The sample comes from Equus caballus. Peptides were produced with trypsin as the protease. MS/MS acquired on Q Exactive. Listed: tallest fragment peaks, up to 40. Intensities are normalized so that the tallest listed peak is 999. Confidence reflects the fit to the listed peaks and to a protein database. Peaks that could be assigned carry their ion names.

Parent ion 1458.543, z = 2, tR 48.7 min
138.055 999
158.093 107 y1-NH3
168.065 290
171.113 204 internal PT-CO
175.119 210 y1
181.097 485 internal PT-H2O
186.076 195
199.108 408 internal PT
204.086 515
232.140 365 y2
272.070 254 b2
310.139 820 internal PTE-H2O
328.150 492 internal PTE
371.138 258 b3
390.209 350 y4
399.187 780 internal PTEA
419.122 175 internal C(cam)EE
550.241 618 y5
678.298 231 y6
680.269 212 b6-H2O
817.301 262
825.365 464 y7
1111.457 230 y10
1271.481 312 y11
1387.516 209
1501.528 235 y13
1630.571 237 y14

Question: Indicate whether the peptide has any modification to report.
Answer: Yes. On the peptide: cyclisation to pyroglutamate on the N-terminus, carbamidomethylation on C2, carbamidomethylation on C8, carbamidomethylation on C15 and carbamidomethylation on C21.

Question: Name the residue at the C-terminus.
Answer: Arginine, i.e. R.

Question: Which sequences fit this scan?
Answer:
1) (pyro)-QC(cam)VPTEAC(cam)EEVEDDC(cam)GNDFQC(cam)GTGR (confident)

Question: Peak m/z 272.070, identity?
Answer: The peak at m/z 272.070 comes from b2, that is, the first 2 residues (QC), charge 1+.

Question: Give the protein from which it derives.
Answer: Complement component C9 (C9, P48770), residues 87 to 111.

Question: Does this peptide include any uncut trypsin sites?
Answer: None.

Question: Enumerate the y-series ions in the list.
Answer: y1, y2, y4, y5, y6, y7, y10, y11, y13 and y14.